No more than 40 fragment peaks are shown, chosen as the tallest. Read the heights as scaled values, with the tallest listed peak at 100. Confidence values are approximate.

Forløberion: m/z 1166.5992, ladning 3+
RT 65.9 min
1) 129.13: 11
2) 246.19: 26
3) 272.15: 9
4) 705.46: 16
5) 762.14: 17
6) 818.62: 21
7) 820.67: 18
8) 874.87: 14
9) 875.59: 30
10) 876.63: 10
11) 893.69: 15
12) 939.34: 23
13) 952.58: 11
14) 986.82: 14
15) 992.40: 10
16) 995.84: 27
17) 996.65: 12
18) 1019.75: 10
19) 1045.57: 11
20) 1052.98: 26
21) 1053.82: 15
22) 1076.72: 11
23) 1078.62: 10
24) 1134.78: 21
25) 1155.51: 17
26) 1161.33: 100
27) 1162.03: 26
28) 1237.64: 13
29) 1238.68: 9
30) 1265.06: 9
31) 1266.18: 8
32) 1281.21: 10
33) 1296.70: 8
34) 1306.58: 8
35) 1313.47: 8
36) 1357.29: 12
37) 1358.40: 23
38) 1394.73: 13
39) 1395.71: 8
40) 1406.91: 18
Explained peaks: 246.19 (y2) | 1394.73 (y13) | 1045.57 (y19++) | 272.15 (b3) | 1237.64 (b12) | 705.46 (b14++) | 762.14 (b15++) | 818.62 (b16++) | 939.34 (b18++) | 995.84 (b19++) | 986.82 (b19-H2O++) | 874.87 (b17++ or y24-H2O+++) | 1052.98 (b20++ or y29+++) | 1238.68 (b12 iso1) | 1395.71 (y13 iso1)
Candidate: TGLATKDGNLHEGDIILKINGTVTENMSLTDAR (90%)
Modifications: none
Precursor mass error: -2.1 ppm
Share of listed intensity explained: 36%
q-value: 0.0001
Protein: Tight junction protein 2 (Tjp2, Q9Z0U1)
Position in protein: 315-347
Species: Mus musculus
Measured neutral mass: 3496.776 Da

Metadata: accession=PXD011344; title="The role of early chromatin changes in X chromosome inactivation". Material from Mus musculus was analysed. Experimental condition: strain: TX1072 female embryonic stem cell line or derived clone; material: embryonic stem cell nuclear extract; extract: anti-FLAG immunoprecipitation, on-bead digest. The protease used was trypsin. Fragment spectra were generated by HCD and measured on Orbitrap Fusion. Fragment tolerance: 0.5 m/z.